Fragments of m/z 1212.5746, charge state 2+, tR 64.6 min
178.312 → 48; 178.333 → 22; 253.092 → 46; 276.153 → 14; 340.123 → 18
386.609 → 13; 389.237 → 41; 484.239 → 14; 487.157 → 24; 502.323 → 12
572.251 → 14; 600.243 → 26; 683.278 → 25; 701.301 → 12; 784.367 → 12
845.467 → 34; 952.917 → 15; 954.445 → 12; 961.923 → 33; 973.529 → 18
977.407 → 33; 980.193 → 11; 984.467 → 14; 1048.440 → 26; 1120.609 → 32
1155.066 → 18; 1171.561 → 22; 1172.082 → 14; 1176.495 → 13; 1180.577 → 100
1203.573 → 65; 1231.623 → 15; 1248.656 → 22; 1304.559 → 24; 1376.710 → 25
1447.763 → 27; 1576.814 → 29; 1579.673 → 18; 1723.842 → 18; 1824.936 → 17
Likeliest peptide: DHSM[+15.9949]LTFEAQQFQGTNAIIEK
ID confidence: near certain, 99%
Close rivals: none close
Calculated mass: 2423.1427 Da; Bonds covered: 16 of 20; Source protein: Nuclear transport factor 2 (FGENESH: predicted gene_7.145, A0A061B070); Organism: Rhodotorula toruloides; Residues the ladder does not order: G14-A17, E20-K21
Fragment assignments:
178.312 → 48 [none]; 178.333 → 22 [none]; 253.092 → 46 [b2]; 276.153 → 14 [y2]; 340.123 → 18 [b3]
386.609 → 13 [none]; 389.237 → 41 [y3]; 484.239 → 14 [none]; 487.157 → 24 [b4]; 502.323 → 12 [y4]
572.251 → 14 [a5]; 600.243 → 26 [b5]; 683.278 → 25 [b6-H2O]; 701.301 → 12 [b6]; 784.367 → 12 [none]
845.467 → 34 [y8]; 952.917 → 15 [b17-H2O++]; 954.445 → 12 [none]; 961.923 → 33 [b17++]; 973.529 → 18 [y9]
977.407 → 33 [b8]; 980.193 → 11 [none]; 984.467 → 14 [none]; 1048.440 → 26 [b9]; 1120.609 → 32 [y10]
1155.066 → 18 [y20++]; 1171.561 → 22 [none]; 1172.082 → 14 [none]; 1176.495 → 13 [b10]; 1180.577 → 100 [precursor-CH4SO++]
1203.573 → 65 [precursor-H2O++]; 1231.623 → 15 [y11-NH3]; 1248.656 → 22 [y11]; 1304.559 → 24 [b11]; 1376.710 → 25 [y12]
1447.763 → 27 [y13]; 1576.814 → 29 [y14]; 1579.673 → 18 [b13]; 1723.842 → 18 [y15]; 1824.936 → 17 [y16]

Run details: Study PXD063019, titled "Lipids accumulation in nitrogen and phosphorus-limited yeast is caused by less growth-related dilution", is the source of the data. Species listed for the study: Yarrowia lipolytica and Rhodotorula toruloides. Proteins were proteolysed with trypsin. Ion dissociation was performed by HCD.